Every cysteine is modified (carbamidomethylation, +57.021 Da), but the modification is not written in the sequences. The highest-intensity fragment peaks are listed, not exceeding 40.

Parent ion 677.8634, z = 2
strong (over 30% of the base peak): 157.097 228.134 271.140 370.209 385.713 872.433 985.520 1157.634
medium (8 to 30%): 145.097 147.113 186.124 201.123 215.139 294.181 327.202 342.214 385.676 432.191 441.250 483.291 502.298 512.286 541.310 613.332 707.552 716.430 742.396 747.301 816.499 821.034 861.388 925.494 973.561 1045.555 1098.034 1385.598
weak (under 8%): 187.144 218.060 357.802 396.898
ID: (carb)-INVIMQTAFFK
Confidence: 90%
PTMs: carbamylation on the N-terminus
Calculated monoisotopic mass: 1353.7115 Da
Error: +0.6 ppm
Matched intensity: 55%
Bond coverage: 9 of 10
Peak labels: 147.113 is y1 | 157.097 is b1 | 271.140 is b2 | 294.181 is y2 | 327.202 is NVI internal | 342.214 is a3 | 370.209 is b3 | 432.191 is MQTA internal | 441.250 is y3 | 483.291 is b4 | 512.286 is y4 | 613.332 is y5 | 742.396 is b6 | 872.433 is y7 | 985.520 is y8

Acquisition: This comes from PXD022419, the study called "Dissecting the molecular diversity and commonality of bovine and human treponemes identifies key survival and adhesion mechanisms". Experimental condition: organism: Treponema phagedenis; material: cell pellet. Proteolysis: trypsin. The instrument in this experiment was Q Exactive.